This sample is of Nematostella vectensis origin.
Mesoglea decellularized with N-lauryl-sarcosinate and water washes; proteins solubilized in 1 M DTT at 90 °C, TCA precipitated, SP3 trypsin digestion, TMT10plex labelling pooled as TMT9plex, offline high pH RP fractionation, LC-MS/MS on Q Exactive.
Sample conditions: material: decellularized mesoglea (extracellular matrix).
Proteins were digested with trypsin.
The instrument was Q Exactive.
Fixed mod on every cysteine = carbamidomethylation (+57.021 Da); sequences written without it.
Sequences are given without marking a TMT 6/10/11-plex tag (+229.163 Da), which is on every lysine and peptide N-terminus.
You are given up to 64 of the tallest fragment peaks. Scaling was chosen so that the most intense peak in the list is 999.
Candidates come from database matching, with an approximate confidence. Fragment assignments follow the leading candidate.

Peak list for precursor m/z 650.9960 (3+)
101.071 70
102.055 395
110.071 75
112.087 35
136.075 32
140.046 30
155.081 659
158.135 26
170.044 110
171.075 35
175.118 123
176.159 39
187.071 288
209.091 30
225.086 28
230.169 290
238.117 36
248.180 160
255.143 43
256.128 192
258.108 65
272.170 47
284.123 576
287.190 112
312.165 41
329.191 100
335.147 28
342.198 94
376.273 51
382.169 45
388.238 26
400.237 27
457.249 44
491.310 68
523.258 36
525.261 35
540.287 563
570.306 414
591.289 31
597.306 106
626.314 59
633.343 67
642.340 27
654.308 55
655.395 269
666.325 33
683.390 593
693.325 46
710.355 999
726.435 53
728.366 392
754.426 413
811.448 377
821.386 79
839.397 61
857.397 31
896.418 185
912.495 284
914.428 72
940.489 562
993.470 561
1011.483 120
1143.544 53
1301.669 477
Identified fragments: 175.12: y1, 272.17: y2, 329.19: y3, 457.25: y4, 728.37: y7, 914.43: y9, 1011.48: y10, 287.19: b1, 400.24: b2, 570.31: b4, 683.39: b5, 754.43: b6, 811.45: b7, 940.49: b8, 255.14: y2-NH3, 312.17: y3-NH3, 540.29: y5-H2O, 597.31: y6-H2O, 710.36: y7-H2O, 839.40: y8-H2O, 896.42: y9-H2O, 993.47: y10-H2O, 655.40: a5, 726.44: a6, 912.50: a8, 155.08: internal PG, 171.08: internal P[+15.9949]G, 187.07: internal GE, 258.11: internal AGE, 284.12: internal P[+15.9949]P[+15.9949]G, 525.26: internal P[+15.9949]P[+15.9949]GLAG, 101.07: imm Q, 102.06: imm E, 112.09: imm R-NH3, 230.17: intact tag
Proposed sequence: GP[+15.9949]P[+15.9949]GLAGEPGEP[+15.9949]GTQGPR
Estimated probability: 75%
Alternative assignments: other (25%)